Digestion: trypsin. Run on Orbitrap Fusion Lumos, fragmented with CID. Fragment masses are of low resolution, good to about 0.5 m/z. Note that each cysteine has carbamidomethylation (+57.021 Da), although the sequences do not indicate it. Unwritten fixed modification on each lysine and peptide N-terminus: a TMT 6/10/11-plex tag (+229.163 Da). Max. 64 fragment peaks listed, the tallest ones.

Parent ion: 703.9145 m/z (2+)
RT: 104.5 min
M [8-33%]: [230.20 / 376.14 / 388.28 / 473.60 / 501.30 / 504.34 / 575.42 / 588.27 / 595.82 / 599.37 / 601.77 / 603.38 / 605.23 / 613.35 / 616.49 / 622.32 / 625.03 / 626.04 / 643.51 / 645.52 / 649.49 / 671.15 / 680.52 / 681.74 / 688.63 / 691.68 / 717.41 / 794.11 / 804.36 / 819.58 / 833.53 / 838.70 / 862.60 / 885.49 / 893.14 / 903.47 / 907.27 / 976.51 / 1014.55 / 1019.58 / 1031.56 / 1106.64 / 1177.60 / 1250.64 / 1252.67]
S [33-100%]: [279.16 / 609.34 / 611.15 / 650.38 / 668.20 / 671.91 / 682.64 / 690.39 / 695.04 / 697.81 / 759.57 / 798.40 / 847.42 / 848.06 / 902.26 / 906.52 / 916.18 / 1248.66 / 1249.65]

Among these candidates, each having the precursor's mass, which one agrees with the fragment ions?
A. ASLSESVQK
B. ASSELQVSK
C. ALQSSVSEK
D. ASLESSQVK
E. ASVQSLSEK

Which one? A, ASLSESVQK. Totals of matched b and y ions: 15 for A, 7 for B, 5 for C, 11 for D and 6 for E.

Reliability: 99%
Peak annotations: 376.14 -> y1 | 388.28 -> b2 | 501.30 -> b3 | 504.34 -> y2 | 588.27 -> b4 | 603.38 -> y3 | 690.39 -> y4 | 695.04 -> parent-H2O^2+ | 717.41 -> b5 | 804.36 -> b6 | 819.58 -> y5 | 885.49 -> b7-H2O | 906.52 -> y6 | 1014.55 -> b8-NH3 | 1019.58 -> y7 | 1031.56 -> b8 | 1106.64 -> y8